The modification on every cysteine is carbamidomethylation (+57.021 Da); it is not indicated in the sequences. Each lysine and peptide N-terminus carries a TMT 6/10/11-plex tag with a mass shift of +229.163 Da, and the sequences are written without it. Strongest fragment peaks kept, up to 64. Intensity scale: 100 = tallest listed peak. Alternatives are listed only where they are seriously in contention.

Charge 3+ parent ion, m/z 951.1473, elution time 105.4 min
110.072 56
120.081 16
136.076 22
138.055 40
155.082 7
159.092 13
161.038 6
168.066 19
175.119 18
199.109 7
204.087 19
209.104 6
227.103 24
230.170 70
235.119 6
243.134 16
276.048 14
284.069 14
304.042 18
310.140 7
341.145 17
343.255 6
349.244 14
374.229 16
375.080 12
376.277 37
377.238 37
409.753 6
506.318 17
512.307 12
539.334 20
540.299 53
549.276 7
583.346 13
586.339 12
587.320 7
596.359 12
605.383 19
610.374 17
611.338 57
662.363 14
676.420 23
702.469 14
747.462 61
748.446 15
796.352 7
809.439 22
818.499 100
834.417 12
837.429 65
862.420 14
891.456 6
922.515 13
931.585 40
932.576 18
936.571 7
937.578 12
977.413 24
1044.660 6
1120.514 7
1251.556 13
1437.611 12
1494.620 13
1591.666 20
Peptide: LYVAAAIIESPGGEMEEAELTSWR (90%)
Molecular formula: C124[13C]4H200N29[15N]O41S; Monoisotopic mass: 2850.4313 Da; Precursor mass error: -3.9 ppm; Intensity explained: 36%; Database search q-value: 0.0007; Species: Felis catus; Measured neutral mass: 2850.420 Da; Order taken from the database: E9-S10, P11-G12, G13-E14, E16-E19, T21-W23
Ion assignments:
110.072 56 n/a
120.081 16 n/a
136.076 22 imm(Y)
138.055 40 n/a
155.082 7 n/a
159.092 13 imm(W)
161.038 6 n/a
168.066 19 n/a
175.119 18 y1
199.109 7 n/a
204.087 19 n/a
209.104 6 n/a
227.103 24 n/a
230.170 70 whole tag
235.119 6 n/a
243.134 16 n/a
276.048 14 n/a
284.069 14 n/a
304.042 18 n/a
310.140 7 n/a
341.145 17 int. PGGE
343.255 6 b1
349.244 14 n/a
374.229 16 n/a
375.080 12 n/a
376.277 37 n/a
377.238 37 n/a
409.753 6 n/a
506.318 17 b2
512.307 12 n/a
539.334 20 n/a
540.299 53 n/a
549.276 7 y4
583.346 13 n/a
586.339 12 n/a
587.320 7 n/a
596.359 12 n/a
605.383 19 b3
610.374 17 n/a
611.338 57 n/a
662.363 14 y5
676.420 23 b4
702.469 14 n/a
747.462 61 b5
748.446 15 n/a
796.352 7 y14++
809.439 22 n/a
818.499 100 b6
834.417 12 n/a
837.429 65 n/a
862.420 14 n/a
891.456 6 n/a
922.515 13 n/a
931.585 40 b7
932.576 18 n/a
936.571 7 n/a
937.578 12 n/a
977.413 24 n/a
1044.660 6 b8
1120.514 7 y9
1251.556 13 y10
1437.611 12 y12
1494.620 13 n/a
1591.666 20 n/a

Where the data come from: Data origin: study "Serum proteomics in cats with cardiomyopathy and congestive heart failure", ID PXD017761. Sample: Felis catus. Proteolysis: trypsin. MS instrument: Q Exactive.